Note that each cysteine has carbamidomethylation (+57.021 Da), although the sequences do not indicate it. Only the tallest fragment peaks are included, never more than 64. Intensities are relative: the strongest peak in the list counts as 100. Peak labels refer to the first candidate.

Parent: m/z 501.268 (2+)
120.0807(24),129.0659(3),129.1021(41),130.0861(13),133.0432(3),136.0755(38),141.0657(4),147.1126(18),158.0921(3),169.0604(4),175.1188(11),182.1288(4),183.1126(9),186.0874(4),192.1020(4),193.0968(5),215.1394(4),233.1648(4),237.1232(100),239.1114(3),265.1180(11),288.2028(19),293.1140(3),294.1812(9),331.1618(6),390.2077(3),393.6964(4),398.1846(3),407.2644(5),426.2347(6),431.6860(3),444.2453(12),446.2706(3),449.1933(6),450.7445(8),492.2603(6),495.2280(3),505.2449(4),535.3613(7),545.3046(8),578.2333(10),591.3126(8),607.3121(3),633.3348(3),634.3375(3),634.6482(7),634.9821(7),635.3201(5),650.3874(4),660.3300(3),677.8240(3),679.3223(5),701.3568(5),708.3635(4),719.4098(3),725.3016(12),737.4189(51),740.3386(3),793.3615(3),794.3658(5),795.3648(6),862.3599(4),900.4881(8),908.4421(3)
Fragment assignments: 147.1126 is y1 +K, 294.1812 is y2 +F, 407.2644 is y3 +L, 535.3613 is y4 +K, 650.3874 is y5 +D, 737.4189 is y6 +S, 900.4881 is y7 +Y, 450.7445 is y7++, 265.1180 is b2 +TY, 129.1021 is y1-H2O, 130.0861 is y1-NH3, 719.4098 is y6-H2O, 237.1232 is a2, 492.2603 is parent-H2O++, 331.1618 is internal SDK, 444.2453 is internal SDKL, 120.0807 is Imm-F, 136.0755 is Imm-Y
Top hit: TYSDKLFK
Match confidence: confident
Molecular formula: C47H72N10O14 | Backbone bonds with an ion: 7 of 7 | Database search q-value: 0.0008 | Peptide ends: one end was not made by the enzyme

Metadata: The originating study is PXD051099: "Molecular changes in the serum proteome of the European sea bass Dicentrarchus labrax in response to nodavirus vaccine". Material from Dicentrarchus labrax was analysed. Proteins were digested with trypsin. Data were collected on Orbitrap Exploris 480.